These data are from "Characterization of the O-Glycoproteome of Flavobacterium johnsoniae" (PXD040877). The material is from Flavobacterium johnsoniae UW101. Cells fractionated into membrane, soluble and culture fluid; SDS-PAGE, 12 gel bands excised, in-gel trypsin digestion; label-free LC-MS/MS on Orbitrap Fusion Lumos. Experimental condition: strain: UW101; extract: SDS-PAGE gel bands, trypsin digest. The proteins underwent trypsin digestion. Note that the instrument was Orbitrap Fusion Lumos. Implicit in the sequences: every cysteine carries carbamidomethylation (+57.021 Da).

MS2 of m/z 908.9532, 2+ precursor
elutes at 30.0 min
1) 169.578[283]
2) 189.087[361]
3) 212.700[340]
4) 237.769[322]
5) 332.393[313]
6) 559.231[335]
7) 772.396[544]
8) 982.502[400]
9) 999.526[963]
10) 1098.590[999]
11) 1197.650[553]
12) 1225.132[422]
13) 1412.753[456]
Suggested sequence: SESTTNVVNIYGNYKK (probable, 90%)
Error: -4.6 ppm; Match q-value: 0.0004; Taxon: Flavobacterium johnsoniae
Fragment assignments:
1) 169.578[283] none
2) 189.087[361] a2
3) 212.700[340] none
4) 237.769[322] none
5) 332.393[313] none
6) 559.231[335] none
7) 772.396[544] y6
8) 982.502[400] y8-17
9) 999.526[963] y8
10) 1098.590[999] y9
11) 1197.650[553] y10
12) 1225.132[422] none
13) 1412.753[456] y12